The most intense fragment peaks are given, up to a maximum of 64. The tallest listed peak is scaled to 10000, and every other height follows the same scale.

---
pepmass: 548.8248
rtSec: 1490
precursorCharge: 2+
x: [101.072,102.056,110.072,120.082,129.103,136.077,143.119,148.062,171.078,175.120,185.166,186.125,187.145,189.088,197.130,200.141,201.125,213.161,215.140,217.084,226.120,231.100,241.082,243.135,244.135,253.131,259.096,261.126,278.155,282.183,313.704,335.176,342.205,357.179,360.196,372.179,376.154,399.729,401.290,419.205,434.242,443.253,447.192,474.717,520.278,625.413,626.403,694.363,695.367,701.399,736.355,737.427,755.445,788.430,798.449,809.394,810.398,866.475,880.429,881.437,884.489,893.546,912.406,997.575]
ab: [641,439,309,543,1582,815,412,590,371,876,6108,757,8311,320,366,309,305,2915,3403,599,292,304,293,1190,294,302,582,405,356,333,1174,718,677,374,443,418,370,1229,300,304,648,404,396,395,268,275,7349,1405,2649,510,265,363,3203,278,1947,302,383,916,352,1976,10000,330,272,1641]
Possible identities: {"VLEEPQLIR": "99%"}
Formula: C49H85N13O15
Calculated monoisotopic mass: 1095.6288 Da
Matched intensity: 56%
Bond coverage: 6 of 8
Residues the ladder does not order: P5-Q6
Fragment ions: immonium Q = 101.072; immonium E = 102.056; y_1 = 175.120; a_2 = 185.166; b_2 = 213.161; int(LE-CO) = 215.140; int(PQ) = 226.120; int(EE-CO) = 231.100; int(EE-H2O) = 241.082; int(LE) = 243.135; int(EE) = 259.096; y_5²⁺ = 313.704; b_3 = 342.205; int(LEE) = 372.179; y_3 = 401.290; y_5 = 626.403; y_6 = 755.445; y_7-H2O = 866.475; y_7 = 884.489; y_8 = 997.575

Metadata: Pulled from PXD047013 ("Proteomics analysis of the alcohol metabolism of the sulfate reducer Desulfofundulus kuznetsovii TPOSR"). Organism(s): Desulfofundulus sp. TPOSR. The sample: strain: TPOSR (DSM 110707); genome: GCF_011393055.1; material: cells; treatment: methanol (20 mM) as electron donor; time: mid-exponential phase. Proteins were proteolysed with trypsin. Acquisition: HCD on Orbitrap Exploris 480.